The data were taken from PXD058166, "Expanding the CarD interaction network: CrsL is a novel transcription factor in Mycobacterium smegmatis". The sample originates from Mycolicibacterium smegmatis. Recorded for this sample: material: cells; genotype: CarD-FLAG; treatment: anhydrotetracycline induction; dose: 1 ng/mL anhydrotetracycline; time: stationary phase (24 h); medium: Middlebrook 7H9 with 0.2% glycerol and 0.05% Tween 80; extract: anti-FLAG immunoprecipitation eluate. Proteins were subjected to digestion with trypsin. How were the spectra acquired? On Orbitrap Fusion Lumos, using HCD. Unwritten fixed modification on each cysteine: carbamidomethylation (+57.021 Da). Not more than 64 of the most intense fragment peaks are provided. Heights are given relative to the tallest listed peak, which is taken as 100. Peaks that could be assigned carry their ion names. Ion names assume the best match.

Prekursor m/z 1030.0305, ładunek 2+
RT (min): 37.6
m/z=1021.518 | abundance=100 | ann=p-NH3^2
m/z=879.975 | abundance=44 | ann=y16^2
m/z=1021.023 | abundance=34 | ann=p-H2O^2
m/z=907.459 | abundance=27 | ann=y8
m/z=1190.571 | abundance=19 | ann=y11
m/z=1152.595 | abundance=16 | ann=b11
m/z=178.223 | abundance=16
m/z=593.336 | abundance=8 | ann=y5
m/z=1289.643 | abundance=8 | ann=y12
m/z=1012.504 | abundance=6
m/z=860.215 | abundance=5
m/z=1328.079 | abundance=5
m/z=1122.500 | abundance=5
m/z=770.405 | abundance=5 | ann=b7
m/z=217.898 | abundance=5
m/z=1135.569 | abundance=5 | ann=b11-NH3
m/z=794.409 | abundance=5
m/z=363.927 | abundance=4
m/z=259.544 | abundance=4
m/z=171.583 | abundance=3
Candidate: QGDLTVRVPADNAEYVGVR
How sure: highly likely, 90%
Elemental formula: C88H143N27O30
Calculated mass: 2058.0494 Da
Precursor error: -1.4 ppm
Intensity explained: 82%
Backbone bonds with an ion: 5 of 18
Neutral mass: 2058.046 Da
Specificity: one end was not made by the enzyme